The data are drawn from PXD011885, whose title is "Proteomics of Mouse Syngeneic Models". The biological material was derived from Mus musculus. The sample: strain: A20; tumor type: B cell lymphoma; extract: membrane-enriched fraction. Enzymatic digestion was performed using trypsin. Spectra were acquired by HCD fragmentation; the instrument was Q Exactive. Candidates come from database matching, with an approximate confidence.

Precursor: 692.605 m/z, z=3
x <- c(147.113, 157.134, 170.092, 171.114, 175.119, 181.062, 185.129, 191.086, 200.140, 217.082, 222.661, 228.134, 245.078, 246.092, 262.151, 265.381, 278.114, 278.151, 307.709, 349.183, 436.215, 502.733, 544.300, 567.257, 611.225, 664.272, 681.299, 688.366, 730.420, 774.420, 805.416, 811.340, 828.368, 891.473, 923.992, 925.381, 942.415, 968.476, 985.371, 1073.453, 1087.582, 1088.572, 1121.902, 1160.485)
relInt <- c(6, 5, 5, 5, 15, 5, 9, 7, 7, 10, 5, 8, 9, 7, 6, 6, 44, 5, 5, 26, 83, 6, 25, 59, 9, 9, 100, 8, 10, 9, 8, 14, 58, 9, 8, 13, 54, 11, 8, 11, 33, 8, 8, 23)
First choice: GGYMDDGGYSMNFNMSSSR, probability 99%
Modified residues: none
Monoisotopic mass: 2074.7819 Da
Bond coverage: 11 of 18
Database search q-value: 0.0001
Neutral mass: 2074.793 Da
Residues the ladder does not order: G1-Y3, M4-Y9
Peak labels:
  681.299 y6
  436.215 y4
  567.257 y5
  828.368 y7
  942.415 y8
  278.114 b3
  349.183 y3
  1160.485 y10
  175.119 y1
  811.340 y7-NH3
  925.381 y8-NH3
  1073.453 y9
  664.272 y6-NH3
  246.092 int(MN)
  262.151 y2